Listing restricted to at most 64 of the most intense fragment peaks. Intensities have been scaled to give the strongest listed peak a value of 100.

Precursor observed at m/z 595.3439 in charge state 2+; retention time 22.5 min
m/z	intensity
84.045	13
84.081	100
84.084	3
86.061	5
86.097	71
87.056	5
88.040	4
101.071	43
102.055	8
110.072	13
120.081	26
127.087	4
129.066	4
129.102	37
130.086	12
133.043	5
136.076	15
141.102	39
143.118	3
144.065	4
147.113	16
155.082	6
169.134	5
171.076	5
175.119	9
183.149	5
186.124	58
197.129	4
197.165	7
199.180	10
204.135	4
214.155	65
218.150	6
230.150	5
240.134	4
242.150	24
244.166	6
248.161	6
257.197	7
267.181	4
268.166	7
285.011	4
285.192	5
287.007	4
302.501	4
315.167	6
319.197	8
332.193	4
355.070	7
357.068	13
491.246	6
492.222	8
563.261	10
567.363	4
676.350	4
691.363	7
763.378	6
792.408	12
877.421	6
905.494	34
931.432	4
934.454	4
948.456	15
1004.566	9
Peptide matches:
  (+57.02)-KVLTSLGDATK	uncertain
  K(+57.02)VLTSLGDATK	uncertain
Too few site-determining ions to place the modification firmly.
Protein: Hemoglobin subunit gamma-1 (HBG1, P69891); Protein positions: 67-77; Organism: Homo sapiens; Precursor neutral mass: 1188.673 Da
Ion assignments (best match): 84.081 = imm(K-NH3) | 86.097 = imm(L/I) | 88.040 = imm(D) | 129.102 = y1-H2O+ | 130.086 = y1-NH3+ | 147.113 = y1+ | 186.124 = b1+ | 230.150 = y2-H2O+ | 248.161 = y2+ | 257.197 = a2+ | 267.181 = b2-H2O+ | 268.166 = b2-NH3+ | 285.192 = b2+ | 319.197 = y3+ | 491.246 = y5+ | 691.363 = y7+ | 792.408 = y8+ | 905.494 = y9+ | 1004.566 = y10+

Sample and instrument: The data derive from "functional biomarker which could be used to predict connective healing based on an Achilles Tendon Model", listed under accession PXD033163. The material is from Homo sapiens. Tendon biopsies from patients with acute Achilles tendon rupture taken during surgical repair were profiled by label-free proteomics to find proteins prognostic of good versus poor 1-year patient-reported and functional outcome. The candidate eEF2 was then studied by gene silencing in fibroblasts. Sample conditions: material: Achilles tendon biopsy; clinical group: acute Achilles tendon rupture; method: C18 nanoLC, Q Exactive HF, data-dependent HCD. Proteolytic enzyme: trypsin. Spectra were acquired by HCD fragmentation.